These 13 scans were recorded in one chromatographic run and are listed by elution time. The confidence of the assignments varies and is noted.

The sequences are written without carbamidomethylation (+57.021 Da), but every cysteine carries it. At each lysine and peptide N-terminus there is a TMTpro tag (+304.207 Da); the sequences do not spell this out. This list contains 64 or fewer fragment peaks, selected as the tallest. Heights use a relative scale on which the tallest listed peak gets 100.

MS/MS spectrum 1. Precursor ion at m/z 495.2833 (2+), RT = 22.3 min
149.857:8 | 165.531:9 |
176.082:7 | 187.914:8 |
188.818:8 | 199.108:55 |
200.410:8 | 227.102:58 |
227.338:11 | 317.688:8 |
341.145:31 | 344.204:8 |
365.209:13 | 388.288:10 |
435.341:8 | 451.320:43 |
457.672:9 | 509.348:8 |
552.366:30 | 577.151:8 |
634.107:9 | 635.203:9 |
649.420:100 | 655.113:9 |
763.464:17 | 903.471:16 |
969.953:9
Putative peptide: unidentified

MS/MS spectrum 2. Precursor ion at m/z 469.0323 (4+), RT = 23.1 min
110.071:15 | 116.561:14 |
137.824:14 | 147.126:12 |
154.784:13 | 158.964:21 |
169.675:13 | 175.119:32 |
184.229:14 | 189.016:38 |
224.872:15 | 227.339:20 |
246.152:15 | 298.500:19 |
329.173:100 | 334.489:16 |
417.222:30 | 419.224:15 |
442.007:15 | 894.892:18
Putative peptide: no peptide assigned

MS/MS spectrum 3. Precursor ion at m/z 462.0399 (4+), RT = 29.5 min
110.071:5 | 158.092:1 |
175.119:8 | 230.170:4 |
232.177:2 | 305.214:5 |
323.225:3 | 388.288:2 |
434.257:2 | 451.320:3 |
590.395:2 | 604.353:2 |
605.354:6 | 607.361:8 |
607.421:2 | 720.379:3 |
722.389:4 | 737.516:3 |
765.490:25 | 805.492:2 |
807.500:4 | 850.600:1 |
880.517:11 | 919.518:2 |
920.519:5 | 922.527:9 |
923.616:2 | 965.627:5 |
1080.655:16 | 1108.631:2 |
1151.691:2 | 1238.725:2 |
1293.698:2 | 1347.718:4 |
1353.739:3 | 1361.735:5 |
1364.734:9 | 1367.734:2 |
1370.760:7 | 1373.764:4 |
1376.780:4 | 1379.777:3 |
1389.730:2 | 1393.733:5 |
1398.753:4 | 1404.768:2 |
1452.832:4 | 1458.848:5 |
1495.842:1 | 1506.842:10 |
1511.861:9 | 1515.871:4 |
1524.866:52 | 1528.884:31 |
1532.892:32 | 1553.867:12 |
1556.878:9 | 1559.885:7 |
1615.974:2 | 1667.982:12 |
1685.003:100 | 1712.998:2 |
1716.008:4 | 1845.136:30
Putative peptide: KLDDASKR
Conf.: good, 90%
Error: +0.2 ppm
Ion assignments:
ion	m/z
y1-NH3	158.092
y1	175.119
tag ion	305.214
y2-NH3	590.395
y2	607.421
b1	737.516
y4	765.490
b2	850.600
y5	880.517
b3	965.627
b4	1080.655
y7	1108.631
b5	1151.691
b6	1238.725
precursor	1845.136

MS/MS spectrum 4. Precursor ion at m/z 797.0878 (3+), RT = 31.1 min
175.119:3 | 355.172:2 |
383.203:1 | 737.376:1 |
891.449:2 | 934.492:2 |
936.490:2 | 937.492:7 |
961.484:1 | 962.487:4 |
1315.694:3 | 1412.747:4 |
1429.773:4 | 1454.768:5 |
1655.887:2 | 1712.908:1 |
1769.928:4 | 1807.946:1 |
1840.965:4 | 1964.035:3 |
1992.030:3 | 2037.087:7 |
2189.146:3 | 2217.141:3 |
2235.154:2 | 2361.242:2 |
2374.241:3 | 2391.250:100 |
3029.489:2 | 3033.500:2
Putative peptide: no peptide assigned

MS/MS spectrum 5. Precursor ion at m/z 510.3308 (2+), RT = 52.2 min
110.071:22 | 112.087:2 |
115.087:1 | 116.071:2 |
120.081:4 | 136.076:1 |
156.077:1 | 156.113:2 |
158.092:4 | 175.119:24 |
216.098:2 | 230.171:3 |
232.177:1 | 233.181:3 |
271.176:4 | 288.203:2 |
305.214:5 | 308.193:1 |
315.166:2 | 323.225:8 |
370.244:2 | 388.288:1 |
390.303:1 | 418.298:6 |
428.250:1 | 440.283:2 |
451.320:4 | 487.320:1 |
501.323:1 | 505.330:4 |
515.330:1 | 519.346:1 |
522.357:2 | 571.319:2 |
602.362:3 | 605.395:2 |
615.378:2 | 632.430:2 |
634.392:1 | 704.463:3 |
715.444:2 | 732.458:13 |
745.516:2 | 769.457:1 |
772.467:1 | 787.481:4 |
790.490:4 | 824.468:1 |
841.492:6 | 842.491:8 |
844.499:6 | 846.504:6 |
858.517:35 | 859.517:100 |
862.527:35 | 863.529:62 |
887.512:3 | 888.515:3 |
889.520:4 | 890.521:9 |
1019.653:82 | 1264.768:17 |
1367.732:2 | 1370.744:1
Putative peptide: LSGAVLR
Conf.: fair, 75%
Not ruled out: LSGAVIR (speculative, 15%)
Mass alone cannot separate the I and L versions.
Ion assignments, taking the likeliest candidate:
ion	m/z
R-NH3 immonium	112.087
y1-NH3	158.092
y1	175.119
y2-NH3	271.176
y2	288.203
tag ion	305.214
y3-NH3	370.244
a1	390.303
b1	418.298
b2-H2O	487.320
precursor-H2O 2+	501.323
b2	505.330
y5	515.330
y6	602.362
b4-H2O	615.378
a5	704.463
b5	732.458
precursor	1019.653

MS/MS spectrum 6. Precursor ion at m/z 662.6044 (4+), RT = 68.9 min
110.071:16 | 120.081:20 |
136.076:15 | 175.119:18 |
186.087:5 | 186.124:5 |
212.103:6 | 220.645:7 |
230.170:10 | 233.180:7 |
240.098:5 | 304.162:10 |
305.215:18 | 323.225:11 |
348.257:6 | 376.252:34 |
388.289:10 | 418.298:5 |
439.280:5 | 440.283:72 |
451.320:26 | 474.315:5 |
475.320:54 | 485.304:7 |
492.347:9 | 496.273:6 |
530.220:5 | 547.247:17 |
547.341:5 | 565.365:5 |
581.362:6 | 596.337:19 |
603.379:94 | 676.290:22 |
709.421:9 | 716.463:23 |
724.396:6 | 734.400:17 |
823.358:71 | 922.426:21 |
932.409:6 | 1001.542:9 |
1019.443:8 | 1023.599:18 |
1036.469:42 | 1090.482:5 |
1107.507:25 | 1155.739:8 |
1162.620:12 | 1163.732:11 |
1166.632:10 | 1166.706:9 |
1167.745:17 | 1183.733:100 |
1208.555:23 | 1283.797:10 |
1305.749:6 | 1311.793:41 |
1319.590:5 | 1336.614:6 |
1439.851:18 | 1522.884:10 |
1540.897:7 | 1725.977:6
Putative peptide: none found

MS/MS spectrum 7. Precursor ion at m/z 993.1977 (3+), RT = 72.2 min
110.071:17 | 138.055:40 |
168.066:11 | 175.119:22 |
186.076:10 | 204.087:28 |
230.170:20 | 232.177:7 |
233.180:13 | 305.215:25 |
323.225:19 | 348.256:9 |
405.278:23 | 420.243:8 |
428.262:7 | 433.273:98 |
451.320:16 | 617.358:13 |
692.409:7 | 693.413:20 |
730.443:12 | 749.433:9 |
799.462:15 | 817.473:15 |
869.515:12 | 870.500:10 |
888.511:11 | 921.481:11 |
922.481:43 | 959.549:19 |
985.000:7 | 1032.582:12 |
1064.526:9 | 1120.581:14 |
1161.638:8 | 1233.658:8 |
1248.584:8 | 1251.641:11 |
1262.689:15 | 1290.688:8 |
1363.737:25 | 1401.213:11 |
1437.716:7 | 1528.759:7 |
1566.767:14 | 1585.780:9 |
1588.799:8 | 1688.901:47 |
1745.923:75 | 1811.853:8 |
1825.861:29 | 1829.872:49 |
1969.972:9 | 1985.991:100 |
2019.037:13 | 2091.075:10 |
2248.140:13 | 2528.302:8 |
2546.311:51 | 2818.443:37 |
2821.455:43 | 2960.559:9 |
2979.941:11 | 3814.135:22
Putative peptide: no reliable match

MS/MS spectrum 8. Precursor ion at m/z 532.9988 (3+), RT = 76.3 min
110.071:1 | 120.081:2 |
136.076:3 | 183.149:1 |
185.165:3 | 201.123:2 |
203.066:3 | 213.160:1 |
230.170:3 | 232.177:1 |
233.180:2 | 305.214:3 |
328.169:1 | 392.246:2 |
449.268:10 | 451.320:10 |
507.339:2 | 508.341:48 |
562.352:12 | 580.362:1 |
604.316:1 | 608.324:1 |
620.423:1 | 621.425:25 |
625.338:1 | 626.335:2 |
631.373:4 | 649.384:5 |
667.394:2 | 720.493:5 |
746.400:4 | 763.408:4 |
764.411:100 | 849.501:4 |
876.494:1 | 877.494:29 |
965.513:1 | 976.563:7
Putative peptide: SGLSDIVLGK
Conf.: firm, 99%
Error: +0.1 ppm
Ion assignments:
ion	m/z
internal-IV-CO	185.165
internal-LS	201.123
internal-SD	203.066
internal-IV	213.160
tag ion	305.214
b1	392.246
b2	449.268
y1	451.320
y2	508.341
b3	562.352
y3	621.425
b4-H2O	631.373
b4	649.384
y4	720.493
b5-H2O	746.400
b5	764.411
a6	849.501
b6	877.494
b7	976.563

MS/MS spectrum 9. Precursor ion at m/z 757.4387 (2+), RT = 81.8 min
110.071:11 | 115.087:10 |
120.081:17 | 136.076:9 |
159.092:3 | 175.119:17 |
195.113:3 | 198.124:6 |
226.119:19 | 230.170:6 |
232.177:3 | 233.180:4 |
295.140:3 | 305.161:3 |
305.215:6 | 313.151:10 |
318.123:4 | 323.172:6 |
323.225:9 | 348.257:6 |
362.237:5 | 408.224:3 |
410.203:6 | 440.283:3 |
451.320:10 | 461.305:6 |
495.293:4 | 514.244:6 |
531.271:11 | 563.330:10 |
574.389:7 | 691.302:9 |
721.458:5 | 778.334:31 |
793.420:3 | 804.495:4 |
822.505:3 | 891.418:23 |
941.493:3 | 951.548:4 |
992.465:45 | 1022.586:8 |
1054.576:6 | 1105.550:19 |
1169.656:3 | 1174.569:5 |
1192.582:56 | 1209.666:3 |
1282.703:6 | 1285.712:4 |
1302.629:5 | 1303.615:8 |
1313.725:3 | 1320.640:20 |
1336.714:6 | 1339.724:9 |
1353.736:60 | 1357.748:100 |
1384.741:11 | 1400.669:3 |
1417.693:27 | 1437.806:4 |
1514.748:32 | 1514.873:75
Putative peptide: GVIFTEAFVAR
Conf.: good, 90%
Error: +0.2 ppm
Ion assignments:
ion	m/z
F immonium	120.081
y1	175.119
tag ion	305.215
b1	362.237
b2	461.305
y5	563.330
b3	574.389
b4	721.458
y7	793.420
b5-H2O	804.495
b5	822.505
b6	951.548
b7	1022.586
b8	1169.656

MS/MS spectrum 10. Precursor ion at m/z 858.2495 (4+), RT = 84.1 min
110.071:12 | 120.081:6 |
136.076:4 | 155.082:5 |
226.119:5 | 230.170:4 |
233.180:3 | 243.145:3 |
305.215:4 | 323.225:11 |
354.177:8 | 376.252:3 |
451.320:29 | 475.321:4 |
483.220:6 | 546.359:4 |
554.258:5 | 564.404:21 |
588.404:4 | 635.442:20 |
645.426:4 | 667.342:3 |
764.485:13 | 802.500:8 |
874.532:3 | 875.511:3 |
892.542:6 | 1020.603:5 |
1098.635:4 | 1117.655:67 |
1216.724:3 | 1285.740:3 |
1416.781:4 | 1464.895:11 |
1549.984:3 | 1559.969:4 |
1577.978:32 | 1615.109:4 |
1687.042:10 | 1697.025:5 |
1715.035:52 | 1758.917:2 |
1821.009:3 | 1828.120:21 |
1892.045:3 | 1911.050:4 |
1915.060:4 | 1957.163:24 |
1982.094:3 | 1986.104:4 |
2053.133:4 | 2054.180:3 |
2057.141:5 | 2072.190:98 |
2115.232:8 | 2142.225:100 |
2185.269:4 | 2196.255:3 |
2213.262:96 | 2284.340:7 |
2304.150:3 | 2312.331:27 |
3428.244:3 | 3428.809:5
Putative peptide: no peptide assigned

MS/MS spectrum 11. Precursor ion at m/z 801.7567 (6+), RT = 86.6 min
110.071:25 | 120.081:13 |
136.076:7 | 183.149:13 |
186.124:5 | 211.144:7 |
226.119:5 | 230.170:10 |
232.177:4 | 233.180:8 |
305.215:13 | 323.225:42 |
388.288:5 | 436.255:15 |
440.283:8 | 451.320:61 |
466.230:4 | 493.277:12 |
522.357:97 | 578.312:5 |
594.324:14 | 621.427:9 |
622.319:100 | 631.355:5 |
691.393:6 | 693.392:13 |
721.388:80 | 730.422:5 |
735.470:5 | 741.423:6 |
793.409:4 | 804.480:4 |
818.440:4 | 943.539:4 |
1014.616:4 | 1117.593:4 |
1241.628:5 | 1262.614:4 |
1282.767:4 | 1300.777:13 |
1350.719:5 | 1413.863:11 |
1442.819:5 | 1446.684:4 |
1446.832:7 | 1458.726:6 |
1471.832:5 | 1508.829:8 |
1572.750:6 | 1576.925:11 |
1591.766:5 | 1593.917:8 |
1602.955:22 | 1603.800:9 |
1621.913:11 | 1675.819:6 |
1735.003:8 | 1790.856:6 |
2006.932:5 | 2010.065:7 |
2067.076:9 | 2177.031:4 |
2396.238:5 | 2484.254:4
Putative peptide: no peptide assigned

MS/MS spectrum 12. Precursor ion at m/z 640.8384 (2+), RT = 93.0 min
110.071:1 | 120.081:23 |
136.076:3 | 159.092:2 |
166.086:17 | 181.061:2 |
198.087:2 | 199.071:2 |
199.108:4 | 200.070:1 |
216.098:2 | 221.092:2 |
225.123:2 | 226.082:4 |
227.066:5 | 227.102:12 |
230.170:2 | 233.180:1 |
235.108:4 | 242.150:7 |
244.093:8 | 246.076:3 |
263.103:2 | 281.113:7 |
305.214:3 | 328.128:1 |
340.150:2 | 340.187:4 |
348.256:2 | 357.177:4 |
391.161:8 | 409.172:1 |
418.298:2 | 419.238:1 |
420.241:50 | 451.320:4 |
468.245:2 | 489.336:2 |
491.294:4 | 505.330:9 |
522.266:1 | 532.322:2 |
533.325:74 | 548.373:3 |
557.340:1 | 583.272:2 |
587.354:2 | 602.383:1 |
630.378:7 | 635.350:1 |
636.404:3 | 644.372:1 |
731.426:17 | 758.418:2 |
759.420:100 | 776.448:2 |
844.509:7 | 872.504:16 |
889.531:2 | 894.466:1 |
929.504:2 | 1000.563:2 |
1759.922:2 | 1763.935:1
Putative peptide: DIPELQDF
Conf.: firm, 99%
Error: +0.1 ppm
Ion assignments:
ion	m/z
F immonium	120.081
y1	166.086
internal-PE-CO	199.108
internal-QD-CO	216.098
internal-PE	227.102
internal-LQ	242.150
internal-QD	244.093
y2-H2O	263.103
y2	281.113
tag ion	305.214
internal-IPE	340.187
internal-LQD	357.177
y3-H2O	391.161
y3	409.172
b1	420.241
internal-PELQ	468.245
a2	505.330
b2	533.325
internal-PELQD	583.272
a3	602.383
b3	630.378
a4	731.426
b4	759.420
a5	844.509
b5	872.504
b6	1000.563

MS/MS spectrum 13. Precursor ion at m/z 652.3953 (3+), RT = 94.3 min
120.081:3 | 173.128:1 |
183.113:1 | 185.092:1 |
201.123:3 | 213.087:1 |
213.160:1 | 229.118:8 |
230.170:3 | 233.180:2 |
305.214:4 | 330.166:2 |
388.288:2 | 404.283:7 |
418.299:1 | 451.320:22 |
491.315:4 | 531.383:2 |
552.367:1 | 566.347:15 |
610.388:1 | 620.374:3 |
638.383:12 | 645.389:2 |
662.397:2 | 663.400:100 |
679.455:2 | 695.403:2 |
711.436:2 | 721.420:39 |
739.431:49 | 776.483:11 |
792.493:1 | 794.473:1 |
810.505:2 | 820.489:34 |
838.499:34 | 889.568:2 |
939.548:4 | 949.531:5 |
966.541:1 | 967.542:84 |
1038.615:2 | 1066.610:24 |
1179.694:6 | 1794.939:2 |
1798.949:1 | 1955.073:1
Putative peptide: VSFTVEVLLPDK
Conf.: firm, 99%
Error: +0.2 ppm
Ion assignments:
ion	m/z
F immonium	120.081
internal-TV-CO	173.128
internal-TV-H2O	183.113
internal-PD-CO	185.092
internal-TV	201.123
internal-PD	213.087
internal-VL	213.160
internal-VE	229.118
tag ion	305.214
internal-TVE	330.166
b1	404.283
y1	451.320
b2	491.315
y2	566.347
a3	610.388
b3-H2O	620.374
b3	638.383
y3-H2O	645.389
y3	663.400
a4	711.436
b4-H2O	721.420
b4	739.431
y4	776.483
a5	810.505
b5-H2O	820.489
b5	838.499
y5	889.568
a6	939.548
b6-H2O	949.531
b6	967.542
a7	1038.615
b7	1066.610
b8	1179.694

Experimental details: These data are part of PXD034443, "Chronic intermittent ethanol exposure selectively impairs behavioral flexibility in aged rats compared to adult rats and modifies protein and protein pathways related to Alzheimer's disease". Organism: Rattus norvegicus. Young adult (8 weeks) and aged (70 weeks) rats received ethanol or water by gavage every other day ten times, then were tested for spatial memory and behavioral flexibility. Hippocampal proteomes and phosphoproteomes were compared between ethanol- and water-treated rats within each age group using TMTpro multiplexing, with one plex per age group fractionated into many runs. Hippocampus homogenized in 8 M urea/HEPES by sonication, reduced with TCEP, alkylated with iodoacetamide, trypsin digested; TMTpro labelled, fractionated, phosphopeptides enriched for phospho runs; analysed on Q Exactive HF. Experimental condition: material: hippocampus; time: aged (70 weeks old at start); tmt mix: ethanol gavage and water gavage rats; fraction: 12. Protease used: trypsin. Run on Q Exactive HF.